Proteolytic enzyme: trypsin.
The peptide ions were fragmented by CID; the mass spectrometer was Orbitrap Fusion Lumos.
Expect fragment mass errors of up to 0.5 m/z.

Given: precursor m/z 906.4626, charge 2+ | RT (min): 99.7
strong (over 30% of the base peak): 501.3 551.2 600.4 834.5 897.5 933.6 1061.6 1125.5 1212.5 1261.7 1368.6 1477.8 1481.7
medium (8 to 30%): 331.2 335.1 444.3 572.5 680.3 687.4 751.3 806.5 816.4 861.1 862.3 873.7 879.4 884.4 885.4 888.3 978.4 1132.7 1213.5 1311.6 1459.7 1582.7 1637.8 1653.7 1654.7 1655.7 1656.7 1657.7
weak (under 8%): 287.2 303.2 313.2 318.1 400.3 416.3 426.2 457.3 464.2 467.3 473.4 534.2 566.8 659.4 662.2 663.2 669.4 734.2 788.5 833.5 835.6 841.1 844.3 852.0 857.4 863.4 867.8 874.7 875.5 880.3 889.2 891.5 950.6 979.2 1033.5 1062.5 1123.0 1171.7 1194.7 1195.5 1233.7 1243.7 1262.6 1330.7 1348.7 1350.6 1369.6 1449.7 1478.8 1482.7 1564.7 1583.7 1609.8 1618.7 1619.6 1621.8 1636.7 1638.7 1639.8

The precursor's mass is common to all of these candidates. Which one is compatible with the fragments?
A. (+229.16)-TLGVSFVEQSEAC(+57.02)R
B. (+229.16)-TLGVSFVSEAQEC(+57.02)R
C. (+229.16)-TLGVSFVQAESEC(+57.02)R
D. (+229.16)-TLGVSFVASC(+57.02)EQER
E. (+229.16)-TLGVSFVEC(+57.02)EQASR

Pick C, (+229.16)-TLGVSFVQAESEC(+57.02)R. Ion types: b and y; matched: 18 for A, 20 for B, 25 for C, 15 for D and 16 for E.

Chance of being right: 0.99
Peak identities: 303.2 a1+, 318.1 y2-NH3+, 331.2 b1+, 335.1 y2+, 416.3 a2+, 426.2 b2-H2O+, 444.3 b2+, 464.2 y3+, 473.4 a3+, 501.3 b3+, 534.2 y4-NH3+, 551.2 y4+, 572.5 a4+, 600.4 b4+, 659.4 a5+, 662.2 y5-H2O+, 669.4 b5-H2O+, 680.3 y5+, 687.4 b5+, 734.2 y6-NH3+, 751.3 y6+, 806.5 a6+, 816.4 b6-H2O+, 834.5 b6+, 835.6 b6+ 13C, 879.4 y7+, 880.3 y7+ 13C, 897.5 parent-H2O++, 933.6 b7+, 978.4 y8+, 979.2 y8+ 13C, 1061.6 b8+, 1062.5 b8+ 13C, 1125.5 y9+, 1132.7 b9+, 1212.5 y10+, 1213.5 y10+ 13C, 1233.7 a10+, 1243.7 b10-H2O+, 1261.7 b10+, 1262.6 b10+ 13C, 1311.6 y11+, 1330.7 b11-H2O+, 1348.7 b11+, 1350.6 y12-H2O+, 1368.6 y12+, 1369.6 y12+ 13C, 1459.7 b12-H2O+, 1477.8 b12+, 1478.8 b12+ 13C, 1481.7 y13+, 1482.7 y13+ 13C, 1609.8 a13+, 1637.8 b13+, 1638.7 b13+ 13C